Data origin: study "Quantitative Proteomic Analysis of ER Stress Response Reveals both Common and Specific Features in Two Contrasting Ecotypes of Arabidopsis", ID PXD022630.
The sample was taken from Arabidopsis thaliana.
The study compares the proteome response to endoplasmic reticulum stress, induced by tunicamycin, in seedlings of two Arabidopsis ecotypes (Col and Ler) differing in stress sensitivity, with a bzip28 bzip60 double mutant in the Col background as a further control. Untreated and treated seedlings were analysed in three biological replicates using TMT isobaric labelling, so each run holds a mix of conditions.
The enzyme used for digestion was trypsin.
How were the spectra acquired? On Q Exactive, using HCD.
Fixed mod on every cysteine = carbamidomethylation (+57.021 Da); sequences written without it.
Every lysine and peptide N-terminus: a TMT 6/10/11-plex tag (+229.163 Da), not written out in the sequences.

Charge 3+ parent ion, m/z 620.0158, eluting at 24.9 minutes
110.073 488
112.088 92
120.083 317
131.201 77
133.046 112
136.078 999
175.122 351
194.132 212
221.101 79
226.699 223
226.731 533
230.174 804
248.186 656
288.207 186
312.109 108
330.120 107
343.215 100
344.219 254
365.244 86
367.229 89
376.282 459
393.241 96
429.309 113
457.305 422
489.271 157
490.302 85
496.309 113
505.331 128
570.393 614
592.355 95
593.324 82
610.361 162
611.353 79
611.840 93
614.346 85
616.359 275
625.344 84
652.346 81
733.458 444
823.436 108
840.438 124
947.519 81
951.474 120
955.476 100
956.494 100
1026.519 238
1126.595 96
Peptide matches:
* NLLYVADTENHALR: 99%
PTMs: only the fixed ones
Monoisotopic mass: 1856.9948 Da
Error: +16.6 ppm
Observed mass: 1857.026 Da
Stretches of unproven order: T8-E9, H11-A12
Peak identities:
y_1 +R 175.122
y_2 +L 288.207
y_4 +HA 496.309
y_5 +N 610.361
y_7 +TE 840.438
y_8 +D 955.476
y_9 +A 1026.519
b_1 +N 344.219
b_2 +L 457.305
b_3 +L 570.393
b_4 +Y 733.458
y_5-NH3 593.324
a_2 429.309
p-NH3+++ 614.346
imm H 110.073
imm R-NH3 112.088
imm Y 136.078
whole tag 230.174
y_8 iso1 956.494